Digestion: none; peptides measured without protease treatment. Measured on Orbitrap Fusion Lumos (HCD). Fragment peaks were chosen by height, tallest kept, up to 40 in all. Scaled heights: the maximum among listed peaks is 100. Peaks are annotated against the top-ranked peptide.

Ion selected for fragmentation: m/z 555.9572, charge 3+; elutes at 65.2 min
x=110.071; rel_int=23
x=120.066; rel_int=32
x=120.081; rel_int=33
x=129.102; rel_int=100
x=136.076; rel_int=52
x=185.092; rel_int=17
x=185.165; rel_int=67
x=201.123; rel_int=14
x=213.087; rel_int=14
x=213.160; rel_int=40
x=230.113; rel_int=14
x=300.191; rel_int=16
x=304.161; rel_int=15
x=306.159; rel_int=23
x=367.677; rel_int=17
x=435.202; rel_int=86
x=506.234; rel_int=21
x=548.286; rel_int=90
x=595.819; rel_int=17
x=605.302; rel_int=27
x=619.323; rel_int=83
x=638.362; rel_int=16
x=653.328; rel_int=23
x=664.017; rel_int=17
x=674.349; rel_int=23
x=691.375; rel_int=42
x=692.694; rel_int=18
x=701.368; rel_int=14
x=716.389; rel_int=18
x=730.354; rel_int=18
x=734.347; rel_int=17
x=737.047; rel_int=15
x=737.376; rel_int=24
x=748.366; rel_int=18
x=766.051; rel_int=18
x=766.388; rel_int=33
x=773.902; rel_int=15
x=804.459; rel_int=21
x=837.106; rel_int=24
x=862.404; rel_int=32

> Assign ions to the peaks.
120.07: y(1), 691.38: y(6), 804.46: y(7), 213.09: b(2), 506.23: b(5), 605.30: b(6), 734.35: b(7), 367.68: b(7)^2, 862.40: b(8), 653.33: b(12)^2, 773.90: b(14)^2, 230.11: y(2)-H2O, 674.35: y(6)-NH3, 701.37: b(13)-NH3^2, 185.09: a(2), 619.32: int(PGHVVE), 110.07: immonium H

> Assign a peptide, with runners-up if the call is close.
DPGHVVEQLSRSLQT
Certainty: 99%
Other contenders: n/a

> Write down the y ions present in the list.
y1, y6 and y7.

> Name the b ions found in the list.
b2, b5, b6, b7, b8, b12 and b14.

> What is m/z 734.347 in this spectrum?
Ion: b(7). m/z: 734.347. Corresponds to the first 7 residues (DPGHVVE), charge 1+.